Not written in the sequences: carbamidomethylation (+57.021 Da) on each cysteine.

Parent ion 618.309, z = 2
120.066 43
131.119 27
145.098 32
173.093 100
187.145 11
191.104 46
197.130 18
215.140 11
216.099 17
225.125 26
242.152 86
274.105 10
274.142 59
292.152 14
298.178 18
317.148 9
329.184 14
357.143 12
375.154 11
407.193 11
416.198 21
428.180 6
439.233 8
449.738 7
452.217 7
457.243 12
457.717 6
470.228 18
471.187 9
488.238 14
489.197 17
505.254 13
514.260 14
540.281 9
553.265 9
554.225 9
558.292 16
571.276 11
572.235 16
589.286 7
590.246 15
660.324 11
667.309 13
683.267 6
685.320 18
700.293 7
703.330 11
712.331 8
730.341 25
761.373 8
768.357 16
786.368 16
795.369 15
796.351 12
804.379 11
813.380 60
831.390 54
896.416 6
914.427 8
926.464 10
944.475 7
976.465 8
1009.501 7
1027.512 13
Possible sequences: {"IQSQTGDTITAT": "99%"}
Mods: none; Elemental formula: C50H86N14O22; Explained intensity: 62%; Cleavages seen: 9 of 11; Species: Kuenenia stuttgartiensis; Neutral mass: 1234.603 Da; Cleavage: one end was not made by the enzyme; Order taken from the database: I1-Q2, G6-D7
Marked peaks:
120.066 43 y1
131.119 27 unknown
145.098 32 unknown
173.093 100 y2-H2O
187.145 11 internal TI-CO
191.104 46 y2
197.130 18 internal TI-H2O
215.140 11 internal TI
216.099 17 internal QS
225.125 26 b2-NH3
242.152 86 b2
274.105 10 internal TGD
274.142 59 y3-H2O
292.152 14 y3
298.178 18 unknown
317.148 9 internal SQT
329.184 14 b3
357.143 12 unknown
375.154 11 internal TGDT
407.193 11 unknown
416.198 21 unknown
428.180 6 unknown
439.233 8 b4-H2O
449.738 7 unknown
452.217 7 unknown
457.243 12 b4
457.717 6 unknown
470.228 18 unknown
471.187 9 unknown
488.238 14 unknown
489.197 17 unknown
505.254 13 unknown
514.260 14 unknown
540.281 9 b5-H2O
553.265 9 unknown
554.225 9 unknown
558.292 16 b5
571.276 11 unknown
572.235 16 unknown
589.286 7 unknown
590.246 15 unknown
660.324 11 y7-H2O
667.309 13 unknown
683.267 6 unknown
685.320 18 unknown
700.293 7 unknown
703.330 11 unknown
712.331 8 b7-H2O
730.341 25 b7
761.373 8 y8-H2O
768.357 16 unknown
786.368 16 unknown
795.369 15 unknown
796.351 12 unknown
804.379 11 unknown
813.380 60 b8-H2O
831.390 54 b8
896.416 6 unknown
914.427 8 unknown
926.464 10 b9-H2O
944.475 7 b9
976.465 8 y10-H2O
1009.501 7 unknown
1027.512 13 b10-H2O

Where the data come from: In terms of species, the sample is from Candidatus Kuenenia stuttgartensis. Recorded for this sample: run type: fraction series; strain: CSTR1; material: cell extract; extract: size exclusion fraction F3 (0.5 mL); fraction: F3. Digestion enzyme: trypsin. MS2 spectra: HCD, acquired on Orbitrap Fusion.